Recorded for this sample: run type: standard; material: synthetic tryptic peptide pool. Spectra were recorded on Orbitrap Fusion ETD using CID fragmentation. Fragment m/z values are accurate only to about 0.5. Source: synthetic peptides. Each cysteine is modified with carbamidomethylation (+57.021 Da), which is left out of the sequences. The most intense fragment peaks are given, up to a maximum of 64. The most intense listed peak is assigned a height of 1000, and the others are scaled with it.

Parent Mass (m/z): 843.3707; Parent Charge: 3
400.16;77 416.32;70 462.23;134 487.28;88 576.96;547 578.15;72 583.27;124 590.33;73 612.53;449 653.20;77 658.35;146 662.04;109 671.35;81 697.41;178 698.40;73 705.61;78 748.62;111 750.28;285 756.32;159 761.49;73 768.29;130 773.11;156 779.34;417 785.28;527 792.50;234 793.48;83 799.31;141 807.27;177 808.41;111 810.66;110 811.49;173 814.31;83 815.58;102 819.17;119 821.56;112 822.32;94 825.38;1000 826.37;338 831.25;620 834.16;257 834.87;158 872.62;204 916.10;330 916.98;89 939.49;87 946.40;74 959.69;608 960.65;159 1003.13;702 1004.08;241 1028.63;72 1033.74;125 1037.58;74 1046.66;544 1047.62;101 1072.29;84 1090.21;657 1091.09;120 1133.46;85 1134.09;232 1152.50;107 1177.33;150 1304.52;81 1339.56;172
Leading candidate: SSSSSSSSSCSSSVAPSQHLQPM[Oxidation]AK picked at isotope +1 [85%] or anything else [15%]
Modified residues: oxidation on M23
Elemental formula: C98H163N31O43S2
Calculated mass: 2526.0962 Da
Share of listed intensity explained: 47%
Cleavages seen: 16 of 24
Residues the ladder does not order: P16-L20, P22-K25
Assignments: 462.23 = y4; 590.33 = y5; 1152.50 = y10; 576.96 = y10++; 612.53 = y11++; 662.04 = y12++; 705.61 = y13++; 792.50 = y15++; 872.62 = y16++; 916.10 = y17++; 959.69 = y18++; 1003.13 = y19++; 1046.66 = y20++; 1090.21 = y21++; 1133.46 = y22++; 1177.33 = y23++; 785.28 = y23+++; 814.31 = y24+++; 697.41 = b8; 1304.52 = b14; 1033.74 = b21++; 756.32 = y22+++ or a9; 698.40 = b8 13C